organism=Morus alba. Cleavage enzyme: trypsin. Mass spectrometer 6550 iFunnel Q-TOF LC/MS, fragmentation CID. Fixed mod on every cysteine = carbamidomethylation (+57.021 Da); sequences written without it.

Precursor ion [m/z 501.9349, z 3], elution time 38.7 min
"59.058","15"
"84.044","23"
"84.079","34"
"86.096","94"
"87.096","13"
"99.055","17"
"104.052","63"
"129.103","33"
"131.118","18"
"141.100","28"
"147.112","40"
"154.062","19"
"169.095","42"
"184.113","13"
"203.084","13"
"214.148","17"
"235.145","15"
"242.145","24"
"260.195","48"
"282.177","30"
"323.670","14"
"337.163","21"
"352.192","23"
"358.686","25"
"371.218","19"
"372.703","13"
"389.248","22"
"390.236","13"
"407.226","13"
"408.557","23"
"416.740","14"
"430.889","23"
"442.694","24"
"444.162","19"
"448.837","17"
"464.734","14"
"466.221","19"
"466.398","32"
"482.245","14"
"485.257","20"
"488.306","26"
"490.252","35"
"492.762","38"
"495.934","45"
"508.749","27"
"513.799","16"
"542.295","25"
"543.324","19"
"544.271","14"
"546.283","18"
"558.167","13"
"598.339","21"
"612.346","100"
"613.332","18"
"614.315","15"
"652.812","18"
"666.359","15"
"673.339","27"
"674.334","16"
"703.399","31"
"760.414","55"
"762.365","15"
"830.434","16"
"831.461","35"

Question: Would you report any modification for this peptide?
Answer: No reportable modification.

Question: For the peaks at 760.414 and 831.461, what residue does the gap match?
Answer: The gap amounts to 71.047; the matching residue is alanine (A) at residue mass 71.037.

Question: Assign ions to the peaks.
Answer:
147.112  y1
260.195  y2
488.306  y4
703.399  y6
760.414  y7
831.461  y8
546.283  y10(2+)
542.295  b5
673.339  b6
508.749  b10(2+)
129.103  y1-H2O
407.226  y8-H2O(2+)
154.062  b2-H2O
495.934  parent-H2O(3+)
84.044  imm E-H2O
86.096  imm L/I
104.052  imm M

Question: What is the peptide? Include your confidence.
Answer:
* GNKLEMAGSQVEIK	0.99

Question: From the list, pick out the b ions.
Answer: b5, b6 and b10.

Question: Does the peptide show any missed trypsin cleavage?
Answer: 1 (after K3).

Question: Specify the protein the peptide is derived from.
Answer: Nuclear polyadenylated RNA-binding protein 4 (L484_020568, W9SBD2, Morus notabilis), residues 223 to 236.